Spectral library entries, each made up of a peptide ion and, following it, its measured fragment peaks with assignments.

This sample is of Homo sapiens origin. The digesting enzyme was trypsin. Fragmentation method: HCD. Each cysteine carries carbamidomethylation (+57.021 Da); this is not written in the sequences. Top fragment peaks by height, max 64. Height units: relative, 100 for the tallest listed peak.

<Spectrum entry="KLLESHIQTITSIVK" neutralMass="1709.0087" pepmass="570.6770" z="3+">
<mzs>889.537 877.439 855.500 843.494 791.962 791.465 784.471 761.475 746.440 734.921 732.373 719.394 718.376 708.401 678.378 668.370 661.361 658.372 623.862 618.381 614.284 613.861 580.310 565.338 548.280 547.345 540.830 525.801 505.299 478.274 462.246 422.250 375.235 370.245 354.706 340.708 333.192 298.213 266.125 257.160 249.158 246.180 240.132 225.098 215.138 207.112 201.123 199.180 197.164 197.128 175.119 173.128 169.133 159.091 155.081 147.112 136.075 130.086 130.065 129.102 120.081 110.071 102.055 101.071</mzs>
<intensities>12.0 13.1 5.3 10.9 9.9 8.8 5.2 9.6 11.5 13.4 7.3 6.4 7.3 11.6 5.9 10.6 10.5 7.7 5.3 5.1 6.0 6.5 5.7 8.3 20.0 5.6 6.1 5.5 6.4 6.2 5.6 19.9 5.9 7.4 5.1 5.0 6.9 6.3 5.0 6.3 7.7 14.1 7.1 6.0 7.4 9.3 9.2 6.2 7.6 5.1 21.2 10.7 5.4 8.8 5.8 38.2 18.2 20.7 13.2 100.0 49.0 40.9 11.1 10.1</intensities>
<assignment>"y8" "" "" "" "y14++ iso1" "y14++" "" "y7" "" "y13++" "" "" "" "b6" "y12++" "" "" "" "b11-H2O++" "" "" "y11++" "" "" "" "y5" "" "b9++" "" "" "" "" "" "" "b6++" "" "" "" "" "" "" "y2" "" "" "y4-NH3++" "" "" "" "" "" "" "" "b3-H2O++" "" "" "y1" "" "y1-NH3" "" "y1-H2O" "" "H immonium" "E immonium" "Q immonium"</assignment>
</Spectrum>
Reliability: 99%